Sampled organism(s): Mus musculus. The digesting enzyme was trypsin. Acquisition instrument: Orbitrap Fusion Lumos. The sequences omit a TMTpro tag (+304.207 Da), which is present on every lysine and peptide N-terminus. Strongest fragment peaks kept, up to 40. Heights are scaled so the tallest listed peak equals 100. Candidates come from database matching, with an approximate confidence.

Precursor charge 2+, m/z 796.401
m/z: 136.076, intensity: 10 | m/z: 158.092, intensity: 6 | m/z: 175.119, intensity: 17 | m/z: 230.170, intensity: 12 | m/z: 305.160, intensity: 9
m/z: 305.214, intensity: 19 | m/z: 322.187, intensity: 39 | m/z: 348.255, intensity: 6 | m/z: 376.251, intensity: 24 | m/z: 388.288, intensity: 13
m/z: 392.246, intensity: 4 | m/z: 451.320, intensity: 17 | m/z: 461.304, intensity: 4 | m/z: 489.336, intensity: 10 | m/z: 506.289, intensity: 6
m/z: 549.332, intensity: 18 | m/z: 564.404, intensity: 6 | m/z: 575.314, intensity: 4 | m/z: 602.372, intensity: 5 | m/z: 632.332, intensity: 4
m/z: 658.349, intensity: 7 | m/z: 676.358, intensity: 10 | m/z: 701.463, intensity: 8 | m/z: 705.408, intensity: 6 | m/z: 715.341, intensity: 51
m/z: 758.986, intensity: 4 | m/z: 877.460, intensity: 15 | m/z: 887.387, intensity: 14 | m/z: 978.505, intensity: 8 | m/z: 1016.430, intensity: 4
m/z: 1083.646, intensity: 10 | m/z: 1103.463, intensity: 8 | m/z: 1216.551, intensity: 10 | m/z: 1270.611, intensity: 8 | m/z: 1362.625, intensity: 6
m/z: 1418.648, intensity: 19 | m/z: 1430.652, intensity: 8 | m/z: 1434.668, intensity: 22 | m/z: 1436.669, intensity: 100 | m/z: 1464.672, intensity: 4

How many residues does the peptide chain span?
Peptide length = 11 residues.

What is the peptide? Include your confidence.
* ALSEGDTYEFR 99%

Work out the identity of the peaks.
* 136.076 = immonium Y
* 158.092 = y1-NH3
* 175.119 = y1
* 305.160 = y2-NH3
* 305.214 = whole tag
* 322.187 = y2
* 348.255 = a1
* 376.251 = b1
* 489.336 = b2
* 705.408 = b4
* 715.341 = y5
* 877.460 = b6
* 887.387 = y7
* 978.505 = b7
* 1016.430 = y8
* 1103.463 = y9
* 1216.551 = y10
* 1270.611 = b9

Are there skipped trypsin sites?
No missed cleavages.